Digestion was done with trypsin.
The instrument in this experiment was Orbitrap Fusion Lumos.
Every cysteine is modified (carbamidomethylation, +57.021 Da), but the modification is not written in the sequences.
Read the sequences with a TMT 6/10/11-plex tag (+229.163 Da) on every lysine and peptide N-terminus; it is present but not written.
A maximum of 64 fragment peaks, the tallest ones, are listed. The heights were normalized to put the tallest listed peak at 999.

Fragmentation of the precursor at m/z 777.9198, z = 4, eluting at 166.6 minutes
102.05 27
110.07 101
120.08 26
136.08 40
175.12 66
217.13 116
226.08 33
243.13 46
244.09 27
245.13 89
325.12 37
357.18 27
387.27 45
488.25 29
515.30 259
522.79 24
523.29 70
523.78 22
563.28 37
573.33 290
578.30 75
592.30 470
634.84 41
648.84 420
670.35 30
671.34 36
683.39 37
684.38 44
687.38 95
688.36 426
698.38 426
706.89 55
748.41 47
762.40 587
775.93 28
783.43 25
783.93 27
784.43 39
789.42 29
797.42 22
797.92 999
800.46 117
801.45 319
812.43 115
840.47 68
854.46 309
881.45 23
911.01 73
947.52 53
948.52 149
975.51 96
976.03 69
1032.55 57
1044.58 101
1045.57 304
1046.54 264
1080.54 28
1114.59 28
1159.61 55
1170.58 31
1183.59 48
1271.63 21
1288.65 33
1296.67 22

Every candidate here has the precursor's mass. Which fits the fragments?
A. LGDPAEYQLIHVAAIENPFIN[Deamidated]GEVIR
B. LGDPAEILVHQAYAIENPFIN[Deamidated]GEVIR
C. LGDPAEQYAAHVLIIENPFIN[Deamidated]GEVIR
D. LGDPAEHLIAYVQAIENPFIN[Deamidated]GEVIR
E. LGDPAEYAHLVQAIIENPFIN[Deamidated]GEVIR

It is E, LGDPAEYAHLVQAIIENPFIN[Deamidated]GEVIR. Matches among the b and y ions: 18 for A, 17 for B, 18 for C, 17 for D and 24 for E.

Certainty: probable, 95%
Ion assignments:
y1: 175.12
y3: 387.27
y5: 573.33
y6: 688.36
y7: 801.45
y8: 948.52
y9: 1045.57
y9 2+: 523.29
y10: 1159.61
y11: 1288.65
b3: 515.30
b5: 683.39
b6: 812.43
b8: 1046.54
b9: 1183.59
b9 2+: 592.30
b10: 1296.67
b10 2+: 648.84
b11 2+: 698.38
b12 2+: 762.40
b13 2+: 797.92
b14 2+: 854.46
b15 2+: 911.01
b17 2+: 1032.55
y6-H2O: 670.35
y6-NH3: 671.34
y7-H2O: 783.43
y7-NH3: 784.43
y11-NH3: 1271.63
b13-NH3 2+: 789.42
internal-PF-CO: 217.13
internal-EN-H2O: 226.08
internal-IE: 243.13
internal-EN: 244.09
internal-PF: 245.13
internal-IEN: 357.18
immonium E: 102.05
immonium H: 110.07
immonium F: 120.08
immonium Y: 136.08